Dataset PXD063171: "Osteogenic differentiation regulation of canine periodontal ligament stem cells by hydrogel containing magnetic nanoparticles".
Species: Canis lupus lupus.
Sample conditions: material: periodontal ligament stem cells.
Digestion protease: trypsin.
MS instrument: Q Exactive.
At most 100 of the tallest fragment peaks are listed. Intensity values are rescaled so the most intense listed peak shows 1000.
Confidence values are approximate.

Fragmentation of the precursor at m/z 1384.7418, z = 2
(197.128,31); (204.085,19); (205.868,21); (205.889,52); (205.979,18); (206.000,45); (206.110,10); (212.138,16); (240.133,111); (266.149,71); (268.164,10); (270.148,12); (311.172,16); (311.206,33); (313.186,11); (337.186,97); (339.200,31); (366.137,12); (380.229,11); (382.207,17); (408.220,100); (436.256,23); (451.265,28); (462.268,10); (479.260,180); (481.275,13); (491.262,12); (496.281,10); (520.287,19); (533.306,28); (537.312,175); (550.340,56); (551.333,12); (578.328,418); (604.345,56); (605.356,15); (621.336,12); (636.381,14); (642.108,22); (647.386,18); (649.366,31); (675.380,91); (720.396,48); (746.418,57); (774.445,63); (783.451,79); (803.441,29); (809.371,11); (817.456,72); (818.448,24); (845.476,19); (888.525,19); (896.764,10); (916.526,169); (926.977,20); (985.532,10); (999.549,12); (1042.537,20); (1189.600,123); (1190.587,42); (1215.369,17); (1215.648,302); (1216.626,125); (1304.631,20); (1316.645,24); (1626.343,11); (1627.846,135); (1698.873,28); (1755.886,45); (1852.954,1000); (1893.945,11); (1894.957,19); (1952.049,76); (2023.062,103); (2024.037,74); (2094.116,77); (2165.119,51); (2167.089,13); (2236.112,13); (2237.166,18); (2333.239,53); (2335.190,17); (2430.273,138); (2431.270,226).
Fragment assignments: 537.312 y5 | 636.381 y6 | 783.451 y7 | 1042.537 y10 | 1189.600 y11 | 1304.631 y12 | 1627.846 y15 | 1698.873 y16 | 1755.886 y17 | 1852.954 y18 | 926.977 y18^2+ | 1952.049 y19 | 2023.062 y20 | 2094.116 y21 | 2165.119 y22 | 2333.239 y24 | 2430.273 y25 | 1215.648 y25^2+ | 240.133 b3 | 339.200 b4 | 436.256 b5 | 533.306 b6 | 604.345 b7 | 675.380 b8 | 746.418 b9 | 817.456 b10 | 916.526 b11 | 520.287 y5-NH3 | 212.138 a3 | 311.206 a4 | 647.386 a8 | 888.525 a11 | 197.128 int PV | 266.149 int PPA | 268.164 int APV | 311.172 int PAAA | 313.186 int AAAV | 337.186 int PPAA | 382.207 int PAAAA | 408.220 int PPAAA | 462.268 int PVPPA | 479.260 int PPAAAA | 481.275 int PAAAAV | 2431.270 y25 isotope
Possible sequences:
1) AAPVPPAAAAVPGAPLLDFGSDFVPPAPR (confidence 0.99)
Theoretical neutral mass: 2767.4697 Da | Precursor error: -0.2 ppm | Share of listed intensity explained: 74% | Bond coverage: 18 of 28 | From protein: Reticulon (RTN4, A0A8C0T863) | Protein positions: 67-95 | Neutral mass: 2767.469 Da | Specificity: one end was not made by the enzyme